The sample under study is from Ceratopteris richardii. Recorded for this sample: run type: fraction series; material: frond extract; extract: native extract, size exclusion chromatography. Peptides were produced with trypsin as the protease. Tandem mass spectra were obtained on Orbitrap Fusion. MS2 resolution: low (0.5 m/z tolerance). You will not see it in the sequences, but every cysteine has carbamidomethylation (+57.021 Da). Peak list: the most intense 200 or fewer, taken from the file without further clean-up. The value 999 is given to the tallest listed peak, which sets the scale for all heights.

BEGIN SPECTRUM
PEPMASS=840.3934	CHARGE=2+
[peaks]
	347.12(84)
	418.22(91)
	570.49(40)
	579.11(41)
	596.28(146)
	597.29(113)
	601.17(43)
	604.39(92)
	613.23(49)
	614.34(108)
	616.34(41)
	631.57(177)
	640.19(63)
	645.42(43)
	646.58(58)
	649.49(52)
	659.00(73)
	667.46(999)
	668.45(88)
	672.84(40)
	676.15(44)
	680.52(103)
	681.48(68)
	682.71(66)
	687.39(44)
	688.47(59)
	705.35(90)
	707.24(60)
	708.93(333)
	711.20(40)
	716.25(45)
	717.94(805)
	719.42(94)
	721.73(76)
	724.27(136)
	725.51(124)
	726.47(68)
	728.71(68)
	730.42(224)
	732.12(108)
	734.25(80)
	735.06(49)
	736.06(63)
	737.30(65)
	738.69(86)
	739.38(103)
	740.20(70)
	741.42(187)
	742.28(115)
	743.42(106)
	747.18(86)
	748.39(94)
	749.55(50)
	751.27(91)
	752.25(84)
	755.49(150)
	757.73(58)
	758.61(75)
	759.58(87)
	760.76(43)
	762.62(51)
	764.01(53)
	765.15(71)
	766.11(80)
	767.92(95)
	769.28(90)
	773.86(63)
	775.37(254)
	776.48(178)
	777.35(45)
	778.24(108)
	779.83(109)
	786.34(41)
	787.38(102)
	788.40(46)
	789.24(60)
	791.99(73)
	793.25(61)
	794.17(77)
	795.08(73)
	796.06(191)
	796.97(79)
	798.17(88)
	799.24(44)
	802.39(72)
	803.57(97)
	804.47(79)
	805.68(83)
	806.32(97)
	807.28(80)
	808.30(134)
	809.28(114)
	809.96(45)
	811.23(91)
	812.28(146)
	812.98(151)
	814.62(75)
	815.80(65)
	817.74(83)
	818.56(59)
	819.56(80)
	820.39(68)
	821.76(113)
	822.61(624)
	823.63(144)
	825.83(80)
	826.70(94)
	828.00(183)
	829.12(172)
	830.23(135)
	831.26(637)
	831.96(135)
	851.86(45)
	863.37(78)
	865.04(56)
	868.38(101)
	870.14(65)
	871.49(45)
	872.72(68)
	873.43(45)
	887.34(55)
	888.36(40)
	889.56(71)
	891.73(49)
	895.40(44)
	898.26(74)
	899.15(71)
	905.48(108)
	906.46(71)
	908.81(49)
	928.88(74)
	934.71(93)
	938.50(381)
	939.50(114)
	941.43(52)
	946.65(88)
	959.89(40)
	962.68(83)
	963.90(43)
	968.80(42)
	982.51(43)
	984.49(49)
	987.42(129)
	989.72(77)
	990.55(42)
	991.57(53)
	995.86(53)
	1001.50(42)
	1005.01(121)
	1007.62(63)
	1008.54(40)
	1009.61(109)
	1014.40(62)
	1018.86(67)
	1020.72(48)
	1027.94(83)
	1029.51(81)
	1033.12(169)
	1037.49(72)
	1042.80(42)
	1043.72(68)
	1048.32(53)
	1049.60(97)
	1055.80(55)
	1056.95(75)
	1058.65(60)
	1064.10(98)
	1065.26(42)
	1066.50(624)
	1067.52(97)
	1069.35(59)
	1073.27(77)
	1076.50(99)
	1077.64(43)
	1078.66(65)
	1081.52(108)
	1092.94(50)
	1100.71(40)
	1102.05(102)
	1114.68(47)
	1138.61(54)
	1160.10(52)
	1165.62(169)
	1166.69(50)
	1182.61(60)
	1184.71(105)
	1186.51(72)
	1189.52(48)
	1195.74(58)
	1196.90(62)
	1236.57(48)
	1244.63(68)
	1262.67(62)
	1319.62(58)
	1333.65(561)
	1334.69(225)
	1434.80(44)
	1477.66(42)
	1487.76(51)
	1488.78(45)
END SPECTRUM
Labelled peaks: 347.12: b3 | 418.22: y3 | 596.28: b6-18 | 604.39: y4 | 614.34: b6 | 667.46: y11(2+) | 708.93: y12-18(2+) | 717.94: y12(2+) | 724.27: b7-18 | 775.37: y6 | 831.26: precursor-18(2+) | 905.48: b8 | 906.46: b8 13C | 938.50: y7 | 939.50: y7 13C | 1066.50: y8 | 1067.52: y8 13C | 1076.50: b10 | 1077.64: b10 13C | 1165.62: y9 | 1166.69: y9 13C | 1236.57: y10 | 1244.63: b11-18 | 1262.67: b11 | 1319.62: b12 | 1333.65: y11 | 1334.69: y11 13C | 1434.80: y12 | 1487.76: b13-18 | 1488.78: b13-18 13C
Best candidate: MNTPAVQYGNWGWR, 0.99
Formula: C76H106N22O20S
Precursor error: +2.9 ppm
Intensity explained: 32%
Backbone bonds with an ion: 10 of 13
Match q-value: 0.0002
Taxon: Ceratopteris richardii
Measured neutral mass: 1678.772 Da
Residues the ladder does not order: M1-N2, G9-N10, W13-R14